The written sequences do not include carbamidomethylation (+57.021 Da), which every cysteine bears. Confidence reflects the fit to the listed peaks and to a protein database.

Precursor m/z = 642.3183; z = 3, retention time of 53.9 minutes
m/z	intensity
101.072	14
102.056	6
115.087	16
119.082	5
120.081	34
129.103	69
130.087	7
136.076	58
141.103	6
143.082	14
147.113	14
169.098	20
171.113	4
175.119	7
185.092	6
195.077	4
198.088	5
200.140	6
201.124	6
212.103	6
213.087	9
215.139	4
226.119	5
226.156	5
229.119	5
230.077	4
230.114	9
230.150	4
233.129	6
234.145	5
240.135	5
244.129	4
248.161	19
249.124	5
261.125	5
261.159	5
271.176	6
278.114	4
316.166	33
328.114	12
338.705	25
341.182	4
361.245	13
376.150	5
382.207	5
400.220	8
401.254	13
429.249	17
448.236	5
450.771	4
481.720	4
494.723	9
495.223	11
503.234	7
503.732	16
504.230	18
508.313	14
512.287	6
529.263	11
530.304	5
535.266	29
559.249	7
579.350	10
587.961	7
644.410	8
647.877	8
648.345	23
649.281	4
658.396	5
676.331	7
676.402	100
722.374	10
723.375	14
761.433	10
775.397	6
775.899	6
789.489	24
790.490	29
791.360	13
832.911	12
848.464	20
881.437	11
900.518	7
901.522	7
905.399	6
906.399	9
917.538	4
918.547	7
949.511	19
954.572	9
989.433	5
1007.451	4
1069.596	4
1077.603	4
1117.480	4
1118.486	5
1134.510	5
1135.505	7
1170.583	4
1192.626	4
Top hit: YPDDIEDKTSLLSCIR
Conf.: 99%
Other possibilities: nothing close
Mods: only the fixed ones | Bonds covered: 12 of 15 | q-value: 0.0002
Ion assignments:
m/z 175.119: y1 +R
m/z 448.236: y3 +CI
m/z 535.266: y4 +S
m/z 648.345: y5 +L
m/z 761.433: y6 +L
m/z 848.464: y7 +S
m/z 949.511: y8 +T
m/z 1077.603: y9 +K
m/z 1192.626: y10 +D
m/z 775.397: y13 2+ +DIE
m/z 832.911: y14 2+ +D
m/z 881.437: y15 2+ +P
m/z 587.961: y15 3+
m/z 261.125: b2 +YP
m/z 376.150: b3 +D
m/z 271.176: y2-NH3
m/z 316.166: y5-NH3 2+
m/z 530.304: y9-H2O 2+
m/z 233.129: a2
m/z 328.114: internal-PDD
m/z 102.056: immonium E
m/z 136.076: immonium Y
m/z 775.899: y13 2+ M+1
Apparently also in the isolation window: AAKEEFDNTQLPAFLTK/3 at m/z 641.67, with b2 143.082, y1 147.113, y2 248.161, y3 361.245, b4 400.220, y4 508.313, b5 529.263, y5 579.350, b6 676.331, y6 676.402, y7 789.489, b7 791.360, b8 905.399, b10 1134.510

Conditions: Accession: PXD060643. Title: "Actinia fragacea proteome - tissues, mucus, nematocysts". The sample material stems from Actinia fragacea. Protein digestion was performed with trypsin. Spectra from Q Exactive HF, fragmentation method HCD.